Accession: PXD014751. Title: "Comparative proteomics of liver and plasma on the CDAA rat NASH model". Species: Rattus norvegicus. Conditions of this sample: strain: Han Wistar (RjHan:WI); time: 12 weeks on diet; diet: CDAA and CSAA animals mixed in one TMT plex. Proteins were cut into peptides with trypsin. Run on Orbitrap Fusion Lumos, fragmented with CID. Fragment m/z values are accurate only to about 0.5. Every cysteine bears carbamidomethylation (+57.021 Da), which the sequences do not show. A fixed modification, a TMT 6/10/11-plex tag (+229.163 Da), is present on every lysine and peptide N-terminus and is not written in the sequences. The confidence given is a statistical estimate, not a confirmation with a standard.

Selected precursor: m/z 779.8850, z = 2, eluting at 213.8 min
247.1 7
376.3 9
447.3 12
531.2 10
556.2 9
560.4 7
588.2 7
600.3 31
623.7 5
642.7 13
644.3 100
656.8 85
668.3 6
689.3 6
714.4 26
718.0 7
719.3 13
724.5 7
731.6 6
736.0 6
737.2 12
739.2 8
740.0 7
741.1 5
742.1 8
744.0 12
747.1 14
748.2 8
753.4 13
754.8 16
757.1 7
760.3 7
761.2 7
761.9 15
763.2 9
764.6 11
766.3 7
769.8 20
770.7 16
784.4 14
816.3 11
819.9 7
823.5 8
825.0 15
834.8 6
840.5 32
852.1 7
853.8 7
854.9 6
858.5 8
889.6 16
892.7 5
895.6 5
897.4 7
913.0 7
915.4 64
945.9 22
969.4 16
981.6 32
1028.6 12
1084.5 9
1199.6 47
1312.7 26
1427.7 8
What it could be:
* DGELPVEDDIDL: 99%
Modified residues: only the fixed ones
Molecular formula: C64[13C]4H108N13[15N]O27
Error: -3.7 ppm
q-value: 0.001
Neutral mass: 1557.755 Da
Cleavage: one end was not made by the enzyme
Order not fixed by the main ion series: D1-E3, P5-V6
Assigned peaks: 247.1: y2; 531.2: b3; 644.3: b4; 719.3: y6; 823.5: b6-NH3; 840.5: b6; 897.4: y8-H2O; 915.4: y8; 969.4: b7; 1028.6: y9; 1084.5: b8; 1199.6: b9; 1312.7: b10; 1427.7: b11